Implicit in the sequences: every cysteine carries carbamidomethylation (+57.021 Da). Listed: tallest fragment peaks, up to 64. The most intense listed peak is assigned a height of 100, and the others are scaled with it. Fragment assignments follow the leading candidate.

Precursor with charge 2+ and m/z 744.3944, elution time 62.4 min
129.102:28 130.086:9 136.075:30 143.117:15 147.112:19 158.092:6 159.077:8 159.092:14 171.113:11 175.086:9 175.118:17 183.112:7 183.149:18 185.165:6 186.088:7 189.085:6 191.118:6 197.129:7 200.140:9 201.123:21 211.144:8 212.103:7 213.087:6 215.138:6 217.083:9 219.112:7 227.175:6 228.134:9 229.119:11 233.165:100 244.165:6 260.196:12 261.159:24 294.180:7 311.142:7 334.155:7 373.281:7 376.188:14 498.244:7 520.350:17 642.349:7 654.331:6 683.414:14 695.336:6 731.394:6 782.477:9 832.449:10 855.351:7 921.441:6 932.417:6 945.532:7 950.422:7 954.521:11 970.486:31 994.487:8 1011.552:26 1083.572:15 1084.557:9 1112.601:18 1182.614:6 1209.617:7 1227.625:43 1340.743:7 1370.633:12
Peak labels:
129.102: y1-H2O
130.086: y1-NH3
136.075: Y immonium
147.112: y1
159.077: TG internal
189.085: DT-CO internal
201.123: LD-CO internal
217.083: DT internal
227.175: LL internal
229.119: LD internal
233.165: a2
260.196: y2
261.159: b2
311.142: YF internal
373.281: y3
376.188: b3
520.350: y4
683.414: y5
782.477: y6
950.422: b9-H2O
954.521: y8
1011.552: y9
1112.601: y10
1209.617: y11-H2O
1227.625: y11
Peptide candidates: {"FLDTGGDVYFLLK": 0.99}
Modifications: none | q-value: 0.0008 | Measured neutral mass: 1486.774 Da | Order not shown by the fragments: F1-L2, G6-D7

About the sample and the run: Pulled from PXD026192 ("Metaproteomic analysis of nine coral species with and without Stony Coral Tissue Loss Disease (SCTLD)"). Sample conditions: organism: Dichocoenia stokesii; material: coral nubbin (tissue with skeleton). The protease here was trypsin. Spectra were acquired on Orbitrap Fusion Lumos.